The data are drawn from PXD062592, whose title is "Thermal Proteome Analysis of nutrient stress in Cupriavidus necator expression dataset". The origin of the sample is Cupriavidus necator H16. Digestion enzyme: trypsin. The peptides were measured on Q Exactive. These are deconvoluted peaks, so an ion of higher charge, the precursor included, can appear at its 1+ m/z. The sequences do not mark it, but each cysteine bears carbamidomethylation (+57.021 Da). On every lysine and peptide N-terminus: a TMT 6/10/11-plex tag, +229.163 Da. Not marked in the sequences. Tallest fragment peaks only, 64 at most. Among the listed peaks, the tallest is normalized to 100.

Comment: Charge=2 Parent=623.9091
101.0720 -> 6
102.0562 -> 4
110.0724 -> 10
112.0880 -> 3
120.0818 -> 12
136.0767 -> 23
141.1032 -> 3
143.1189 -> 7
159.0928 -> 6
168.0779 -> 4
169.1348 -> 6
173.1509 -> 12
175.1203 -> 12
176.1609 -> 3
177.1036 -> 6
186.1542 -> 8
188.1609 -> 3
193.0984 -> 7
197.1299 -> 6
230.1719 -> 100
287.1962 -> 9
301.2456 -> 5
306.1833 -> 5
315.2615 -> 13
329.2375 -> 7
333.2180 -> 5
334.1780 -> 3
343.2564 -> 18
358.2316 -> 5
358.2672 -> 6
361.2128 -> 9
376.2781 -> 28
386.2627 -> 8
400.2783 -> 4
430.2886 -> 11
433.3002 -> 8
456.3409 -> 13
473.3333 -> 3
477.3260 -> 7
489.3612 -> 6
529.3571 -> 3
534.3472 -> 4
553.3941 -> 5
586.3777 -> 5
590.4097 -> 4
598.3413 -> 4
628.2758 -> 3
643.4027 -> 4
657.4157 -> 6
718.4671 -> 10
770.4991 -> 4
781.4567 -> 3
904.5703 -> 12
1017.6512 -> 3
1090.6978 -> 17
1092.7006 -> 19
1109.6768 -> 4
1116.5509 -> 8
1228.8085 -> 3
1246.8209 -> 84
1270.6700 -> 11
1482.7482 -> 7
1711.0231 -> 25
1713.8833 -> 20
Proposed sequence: ISVGALTK
Assignment confidence: near certain, 99%
Modifications: only the fixed ones
Bond coverage: 7 of 7
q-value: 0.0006
Species: Cupriavidus necator
Neutral mass: 1245.804 Da
Annotation:
y1 376.2781
y2 477.3260
y3 590.4097
y5 718.4671
y7 904.5703
b1 343.2564
b2 430.2886
b3 529.3571
b4 586.3777
b5 657.4157
b6 770.4991
y1-18 358.2672
a1 315.2615
p 1246.8209
whole tag 230.1719